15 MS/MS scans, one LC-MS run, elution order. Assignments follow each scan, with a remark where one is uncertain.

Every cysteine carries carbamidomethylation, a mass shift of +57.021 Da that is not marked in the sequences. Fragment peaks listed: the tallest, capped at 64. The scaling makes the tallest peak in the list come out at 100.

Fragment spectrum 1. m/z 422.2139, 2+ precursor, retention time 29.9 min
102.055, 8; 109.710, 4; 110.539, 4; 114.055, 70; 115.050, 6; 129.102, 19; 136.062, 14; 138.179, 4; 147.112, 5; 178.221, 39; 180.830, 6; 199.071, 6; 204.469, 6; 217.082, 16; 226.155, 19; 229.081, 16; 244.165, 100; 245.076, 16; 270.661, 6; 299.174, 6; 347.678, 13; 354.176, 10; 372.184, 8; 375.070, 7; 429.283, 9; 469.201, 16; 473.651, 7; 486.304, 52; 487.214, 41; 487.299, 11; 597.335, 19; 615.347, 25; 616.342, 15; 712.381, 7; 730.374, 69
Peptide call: not identified
Precursor neutral mass: 842.413 Da

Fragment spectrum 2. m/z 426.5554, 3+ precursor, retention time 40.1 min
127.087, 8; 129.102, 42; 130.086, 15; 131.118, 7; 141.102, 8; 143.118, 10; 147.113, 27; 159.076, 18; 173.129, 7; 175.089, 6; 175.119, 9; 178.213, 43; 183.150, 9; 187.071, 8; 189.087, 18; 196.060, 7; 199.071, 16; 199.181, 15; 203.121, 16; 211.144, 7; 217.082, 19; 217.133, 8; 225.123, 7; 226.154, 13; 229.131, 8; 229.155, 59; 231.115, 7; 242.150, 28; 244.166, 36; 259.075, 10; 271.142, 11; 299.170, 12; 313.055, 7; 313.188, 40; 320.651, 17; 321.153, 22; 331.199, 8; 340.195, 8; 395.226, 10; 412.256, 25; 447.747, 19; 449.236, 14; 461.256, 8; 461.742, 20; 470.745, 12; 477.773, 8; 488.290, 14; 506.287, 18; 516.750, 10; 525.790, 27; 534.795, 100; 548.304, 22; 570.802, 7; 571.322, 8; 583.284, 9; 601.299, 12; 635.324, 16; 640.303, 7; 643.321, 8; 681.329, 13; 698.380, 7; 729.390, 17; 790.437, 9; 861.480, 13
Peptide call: DAMVAK(+114.04)VNTSK [good]
Modifications: a diglycine remnant of ubiquitin on K6
Monoisotopic mass: 1276.6445 Da
Error: -0.1 ppm
Precursor neutral mass: 1276.644 Da
Residues the ladder does not order: D1-A2, M3-V4, N8-S10
Marked peaks: 147.113 -> y(1), 449.236 -> y(4), 225.123 -> y(4)^2+, 548.304 -> y(5), 790.437 -> y(6), 861.480 -> y(7), 187.071 -> b(2), 129.102 -> y(1)-18, 130.086 -> y(1)-17, 159.076 -> a(2)

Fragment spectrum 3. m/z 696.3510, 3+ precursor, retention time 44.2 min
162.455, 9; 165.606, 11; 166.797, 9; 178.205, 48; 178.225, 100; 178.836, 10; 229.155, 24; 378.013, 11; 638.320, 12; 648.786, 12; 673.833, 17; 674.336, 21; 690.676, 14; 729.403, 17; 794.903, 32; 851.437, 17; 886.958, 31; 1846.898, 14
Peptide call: NAEAIK(+114.04)AGGQINHDLHER [good]
Modifications: a diglycine remnant of ubiquitin on K6
Monoisotopic mass: 2086.0304 Da
Error: +0.4 ppm
Precursor neutral mass: 2086.031 Da
Residues the ladder does not order: N1-E3, G8-R18
Marked peaks: 638.320 -> y(11)^2+, 673.833 -> y(12)^2+, 794.903 -> y(13)^2+, 851.437 -> y(14)^2+, 886.958 -> y(15)^2+, 690.676 -> prec-17^3+, 674.336 -> y(12)^2+ isotope

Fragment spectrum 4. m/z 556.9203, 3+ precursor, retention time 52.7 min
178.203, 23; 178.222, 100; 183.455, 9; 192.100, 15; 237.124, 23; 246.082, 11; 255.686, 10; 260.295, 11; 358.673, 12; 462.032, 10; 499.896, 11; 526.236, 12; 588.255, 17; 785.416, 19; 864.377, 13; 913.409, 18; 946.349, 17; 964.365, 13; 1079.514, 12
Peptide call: YTFNMVTM(+15.99)M(+15.99)K(+114.04)EK [tentative]
Precursor neutral mass: 1667.739 Da
Marked peaks: 913.409 -> y(6), 526.236 -> b(4), 237.124 -> a(2)

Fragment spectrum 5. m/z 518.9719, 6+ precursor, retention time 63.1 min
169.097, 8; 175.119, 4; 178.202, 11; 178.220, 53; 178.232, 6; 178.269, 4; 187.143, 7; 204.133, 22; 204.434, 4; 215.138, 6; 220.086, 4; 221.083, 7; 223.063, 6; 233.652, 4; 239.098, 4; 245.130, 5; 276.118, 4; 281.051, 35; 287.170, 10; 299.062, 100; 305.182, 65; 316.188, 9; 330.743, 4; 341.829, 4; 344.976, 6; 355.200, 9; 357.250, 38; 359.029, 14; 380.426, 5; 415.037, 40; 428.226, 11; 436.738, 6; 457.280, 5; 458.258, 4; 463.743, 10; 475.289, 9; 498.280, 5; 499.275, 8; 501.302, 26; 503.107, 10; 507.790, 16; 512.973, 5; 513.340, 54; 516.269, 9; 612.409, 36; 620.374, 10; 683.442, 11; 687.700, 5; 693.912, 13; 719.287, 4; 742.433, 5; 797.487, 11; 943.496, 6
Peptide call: unknown
Precursor neutral mass: 3107.788 Da

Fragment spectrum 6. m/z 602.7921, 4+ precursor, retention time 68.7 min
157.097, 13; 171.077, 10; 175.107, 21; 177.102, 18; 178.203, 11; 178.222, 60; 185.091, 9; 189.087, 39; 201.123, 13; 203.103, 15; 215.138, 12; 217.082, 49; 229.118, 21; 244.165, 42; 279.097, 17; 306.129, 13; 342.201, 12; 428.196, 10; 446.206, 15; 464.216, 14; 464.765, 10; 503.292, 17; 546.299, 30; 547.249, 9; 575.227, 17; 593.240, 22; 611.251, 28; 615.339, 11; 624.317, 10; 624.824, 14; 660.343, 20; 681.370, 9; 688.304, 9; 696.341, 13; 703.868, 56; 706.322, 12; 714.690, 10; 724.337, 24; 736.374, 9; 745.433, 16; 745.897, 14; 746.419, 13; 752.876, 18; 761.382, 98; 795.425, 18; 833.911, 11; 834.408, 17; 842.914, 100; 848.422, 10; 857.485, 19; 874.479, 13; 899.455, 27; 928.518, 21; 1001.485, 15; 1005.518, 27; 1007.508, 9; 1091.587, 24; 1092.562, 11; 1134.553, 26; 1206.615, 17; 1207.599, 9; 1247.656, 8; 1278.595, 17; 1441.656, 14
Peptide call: TTGFGM(+15.99)IYDSLDYAK(+114.04)KNEPK [good]; alternatively TTGFGM(+15.99)IYDSLDYAKK(+114.04)NEPK [speculative]
These differ only in where the modification sits.
Modifications: oxidation on M6 and a diglycine remnant of ubiquitin on K15
Monoisotopic mass: 2407.1366 Da
Error: +1.1 ppm
Precursor neutral mass: 2407.139 Da
Residues the ladder does not order: G3-F4, S10-L11, K15-E18, P19-K20
Marked peaks under the best match: 244.165 -> y(2), 857.485 -> y(6), 928.518 -> y(7), 464.765 -> y(7)^2+, 1091.587 -> y(8), 546.299 -> y(8)^2+, 1206.615 -> y(9), 703.868 -> y(11)^2+, 761.382 -> y(12)^2+, 842.914 -> y(13)^2+, 899.455 -> y(14)^2+, 1001.485 -> y(16)^2+, 203.103 -> b(2), 464.216 -> b(5), 611.251 -> b(6), 724.337 -> b(7), 752.876 -> y(12)-17^2+, 833.911 -> y(13)-18^2+, 834.408 -> y(13)-17^2+, 185.091 -> b(2)-18, 446.206 -> b(5)-18, 547.249 -> b(6)-64, 593.240 -> b(6)-18, 706.322 -> b(7)-18, 175.107 -> a(2), 696.341 -> a(7), 201.123 -> internal SL, 229.118 -> internal LD, 279.097 -> internal YD

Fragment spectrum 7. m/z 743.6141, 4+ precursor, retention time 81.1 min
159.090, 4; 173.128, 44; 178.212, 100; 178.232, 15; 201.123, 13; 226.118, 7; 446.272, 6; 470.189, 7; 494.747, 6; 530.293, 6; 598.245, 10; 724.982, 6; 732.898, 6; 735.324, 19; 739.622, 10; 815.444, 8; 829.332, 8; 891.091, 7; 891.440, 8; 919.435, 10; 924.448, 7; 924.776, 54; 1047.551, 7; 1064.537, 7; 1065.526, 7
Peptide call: SLTNDWEDHLAVK(+114.04)HFSVEGQLEFR [tentative]
Precursor neutral mass: 2970.427 Da
Marked peaks: 226.118 -> y(3)^2+, 1064.537 -> y(9), 924.448 -> y(22)^3+, 201.123 -> b(2), 829.332 -> b(7)-17, 173.128 -> a(2), 159.090 -> immonium W

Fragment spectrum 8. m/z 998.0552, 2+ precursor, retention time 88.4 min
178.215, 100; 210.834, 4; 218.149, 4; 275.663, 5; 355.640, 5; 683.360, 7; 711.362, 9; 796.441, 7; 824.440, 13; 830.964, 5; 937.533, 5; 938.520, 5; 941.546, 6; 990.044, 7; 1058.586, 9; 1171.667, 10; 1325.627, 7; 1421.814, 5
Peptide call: GFLQQHILK(+114.04)DLEQLAK [good]
Modifications: a diglycine remnant of ubiquitin on K9
Monoisotopic mass: 1994.0949 Da
Error: +0.5 ppm
Precursor neutral mass: 1994.096 Da
Residues the ladder does not order: G1-Q5, K9-L14, A15-K16
Marked peaks: 218.149 -> y(2), 1058.586 -> y(8), 1171.667 -> y(9), 1421.814 -> y(11), 711.362 -> b(6), 824.440 -> b(7), 937.533 -> b(8), 830.964 -> y(13)-17^2+, 683.360 -> a(6)

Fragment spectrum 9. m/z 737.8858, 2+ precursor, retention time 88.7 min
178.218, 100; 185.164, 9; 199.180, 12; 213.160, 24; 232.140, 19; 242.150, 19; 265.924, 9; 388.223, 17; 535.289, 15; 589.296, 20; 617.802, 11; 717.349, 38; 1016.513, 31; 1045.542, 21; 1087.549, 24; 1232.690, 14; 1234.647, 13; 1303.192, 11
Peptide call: not identified
Precursor neutral mass: 1473.757 Da

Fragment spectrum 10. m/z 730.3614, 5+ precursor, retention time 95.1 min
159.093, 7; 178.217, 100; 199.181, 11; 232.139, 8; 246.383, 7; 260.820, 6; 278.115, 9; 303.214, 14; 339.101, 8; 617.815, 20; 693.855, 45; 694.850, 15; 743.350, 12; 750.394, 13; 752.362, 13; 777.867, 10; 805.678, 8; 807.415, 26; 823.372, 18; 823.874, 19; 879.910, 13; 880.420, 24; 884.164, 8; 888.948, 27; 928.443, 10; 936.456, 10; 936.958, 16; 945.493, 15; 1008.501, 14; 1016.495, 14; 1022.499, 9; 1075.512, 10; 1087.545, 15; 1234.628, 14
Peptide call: SVAHEDIK(+114.04)YEQACILYNLGALHSMLGAMDKR [good]
Modifications: a diglycine remnant of ubiquitin on K8
Monoisotopic mass: 3646.7694 Da
Error: +0.3 ppm
Precursor neutral mass: 3646.771 Da
Residues the ladder does not order: S1-I7, K8-A12, G19-H22, S23-D29, K30-R31
Marked peaks: 303.214 -> y(2), 1008.501 -> y(9), 693.855 -> y(13)^2+, 750.394 -> y(14)^2+, 807.415 -> y(15)^2+, 888.948 -> y(16)^2+, 945.493 -> y(17)^2+, 752.362 -> b(7), 743.350 -> b(12)^2+, 823.372 -> b(13)^2+, 879.910 -> b(14)^2+, 936.456 -> b(15)^2+, 278.115 -> internal YN, 823.874 -> b(13)^2+ isotope, 936.958 -> b(15)^2+ isotope

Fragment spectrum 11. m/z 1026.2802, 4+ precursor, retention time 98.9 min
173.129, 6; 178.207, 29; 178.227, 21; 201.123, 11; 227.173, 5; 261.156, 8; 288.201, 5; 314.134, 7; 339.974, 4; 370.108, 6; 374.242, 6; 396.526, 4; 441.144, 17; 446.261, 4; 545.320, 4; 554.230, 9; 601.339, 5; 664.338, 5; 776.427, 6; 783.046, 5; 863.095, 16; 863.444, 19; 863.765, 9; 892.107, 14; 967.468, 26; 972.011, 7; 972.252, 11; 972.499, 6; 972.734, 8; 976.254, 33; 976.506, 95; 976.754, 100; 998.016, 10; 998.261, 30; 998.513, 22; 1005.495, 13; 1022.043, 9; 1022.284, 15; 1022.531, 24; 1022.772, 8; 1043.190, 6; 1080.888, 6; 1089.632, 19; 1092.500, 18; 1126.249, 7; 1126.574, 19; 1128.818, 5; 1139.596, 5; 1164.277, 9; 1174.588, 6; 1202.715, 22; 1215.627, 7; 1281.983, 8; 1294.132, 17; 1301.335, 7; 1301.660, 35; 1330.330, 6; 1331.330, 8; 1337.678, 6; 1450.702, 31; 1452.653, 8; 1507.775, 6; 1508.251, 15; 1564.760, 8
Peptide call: ISPDTVLHLILPESPGSHEESREYSLEEVK(+114.04)ELLNK [good]
Modifications: a diglycine remnant of ubiquitin on K30
Monoisotopic mass: 4101.0906 Da
Error: +0.3 ppm
Precursor neutral mass: 4101.092 Da
Residues the ladder does not order: P3-L7, H8-I10, P12-E13, P15-L32, N34-K35
Marked peaks: 261.156 -> y(2), 374.242 -> y(3), 1294.132 -> y(21)^2+, 863.095 -> y(21)^3+, 892.107 -> y(22)^3+, 1450.702 -> y(24)^2+, 967.468 -> y(24)^3+, 1126.249 -> y(28)^3+, 1301.335 -> y(33)^3+, 976.254 -> y(33)^4+, 1330.330 -> y(34)^3+, 998.016 -> y(34)^4+, 201.123 -> b(2), 1089.632 -> b(10), 545.320 -> b(10)^2+, 1202.715 -> b(11), 1564.760 -> b(28)-17^2+, 173.129 -> a(2), 314.134 -> internal PDT, 976.506 -> y(33)^4+ isotope, 976.754 -> y(33)^4+ 2nd isotope, 998.261 -> y(34)^4+ isotope, 998.513 -> y(34)^4+ 2nd isotope, 1126.574 -> y(28)^3+ isotope

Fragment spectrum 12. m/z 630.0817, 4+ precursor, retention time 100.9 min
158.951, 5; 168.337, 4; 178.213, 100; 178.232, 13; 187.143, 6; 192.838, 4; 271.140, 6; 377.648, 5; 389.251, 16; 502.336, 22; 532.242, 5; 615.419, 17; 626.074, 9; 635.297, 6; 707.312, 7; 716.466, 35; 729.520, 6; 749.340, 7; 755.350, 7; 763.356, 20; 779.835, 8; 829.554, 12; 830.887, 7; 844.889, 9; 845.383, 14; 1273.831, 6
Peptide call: YSFHDVKDYIQEYLTLLK(+114.04)K [good]; alternatively YSFHDVKDYIQEYLTLLKK(+114.04) [speculative]
These differ only in where the modification sits.
Modifications: a diglycine remnant of ubiquitin on K18
Monoisotopic mass: 2516.2951 Da
Error: +1.0 ppm
Precursor neutral mass: 2516.298 Da
Residues the ladder does not order: Y1-V6, K7-E12, K18-K19
Marked peaks under the best match: 389.251 -> y(2), 502.336 -> y(3), 615.419 -> y(4), 716.466 -> y(5), 829.554 -> y(6), 749.340 -> b(6), 763.356 -> b(12)^2+, 844.889 -> b(13)^2+, 845.383 -> b(13)^2+ isotope

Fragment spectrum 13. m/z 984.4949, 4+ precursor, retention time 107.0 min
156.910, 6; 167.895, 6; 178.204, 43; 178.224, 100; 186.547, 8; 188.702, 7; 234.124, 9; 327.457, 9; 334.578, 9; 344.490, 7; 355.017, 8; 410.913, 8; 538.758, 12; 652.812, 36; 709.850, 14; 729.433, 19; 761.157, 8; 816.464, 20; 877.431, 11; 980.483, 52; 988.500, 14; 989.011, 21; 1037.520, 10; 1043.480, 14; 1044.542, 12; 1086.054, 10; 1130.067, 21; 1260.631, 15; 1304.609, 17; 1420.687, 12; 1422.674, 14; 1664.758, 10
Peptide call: NFSGKDDIQALDIFLANLPEAK(+114.04)CSEEVSPMQLIK [tentative]
Precursor neutral mass: 3933.950 Da
Marked peaks: 729.433 -> y(6), 816.464 -> y(7), 1260.631 -> y(11), 1420.687 -> y(12), 980.483 -> y(16)^2+, 538.758 -> b(10)^2+, 1304.609 -> b(12), 652.812 -> b(12)^2+, 988.500 -> b(18)^2+, 234.124 -> a(2)

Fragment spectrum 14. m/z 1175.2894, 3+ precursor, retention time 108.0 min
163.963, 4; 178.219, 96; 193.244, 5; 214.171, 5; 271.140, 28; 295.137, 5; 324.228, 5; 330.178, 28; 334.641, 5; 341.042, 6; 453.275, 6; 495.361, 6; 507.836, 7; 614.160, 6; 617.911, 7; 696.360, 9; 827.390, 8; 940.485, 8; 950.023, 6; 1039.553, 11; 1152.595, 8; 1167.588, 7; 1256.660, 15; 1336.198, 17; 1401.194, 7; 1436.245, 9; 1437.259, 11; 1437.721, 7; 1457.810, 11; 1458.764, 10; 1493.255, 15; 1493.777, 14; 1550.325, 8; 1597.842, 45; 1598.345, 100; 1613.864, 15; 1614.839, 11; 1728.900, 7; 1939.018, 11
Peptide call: SK(+114.04)PIIAEPEIHGAQPLDGVTGFLVLMSEGLYK [good]
Modifications: a diglycine remnant of ubiquitin on K2
Monoisotopic mass: 3522.8432 Da
Error: +0.9 ppm
Precursor neutral mass: 3522.846 Da
Residues the ladder does not order: S1-K2, P3-I5, A6-E7, P8-Q14, P15-L16, G18-L23, S27-K32
Marked peaks: 696.360 -> y(6), 827.390 -> y(7), 940.485 -> y(8), 1039.553 -> y(9), 1613.864 -> y(15), 1728.900 -> y(16), 1939.018 -> y(18), 1336.198 -> y(25)^2+, 1436.245 -> y(27)^2+, 1597.842 -> y(30)^2+, 330.178 -> b(2), 324.228 -> internal PII, 1598.345 -> y(30)^2+ isotope

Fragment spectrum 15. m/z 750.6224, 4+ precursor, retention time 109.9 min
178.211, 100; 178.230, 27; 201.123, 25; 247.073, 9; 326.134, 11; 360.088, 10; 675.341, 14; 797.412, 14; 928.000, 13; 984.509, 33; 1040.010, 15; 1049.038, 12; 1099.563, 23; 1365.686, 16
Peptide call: EVDMVDITEDFLVQAK(+114.04)TYLGEEGKR [tentative]
Precursor neutral mass: 2998.460 Da
Marked peaks: 675.341 -> y(6), 1365.686 -> y(11), 984.509 -> y(16)^2+, 1049.038 -> y(17)^2+, 1099.563 -> y(18)^2+, 1040.010 -> y(17)-18^2+, 326.134 -> b(3)-18, 201.123 -> a(2), 247.073 -> internal DM

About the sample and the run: Species: Homo sapiens. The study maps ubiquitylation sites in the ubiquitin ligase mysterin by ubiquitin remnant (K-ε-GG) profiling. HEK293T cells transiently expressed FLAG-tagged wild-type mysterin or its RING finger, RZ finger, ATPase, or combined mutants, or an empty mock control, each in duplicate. Sample details: strain: HEK293T; material: cells; genotype: mysterin wild type overexpression; extract: K-ε-GG ubiquitin remnant peptide enrichment. The peptides result from digestion with trypsin. Mass spectrometer: Orbitrap Fusion Lumos. Fragmentation method: HCD.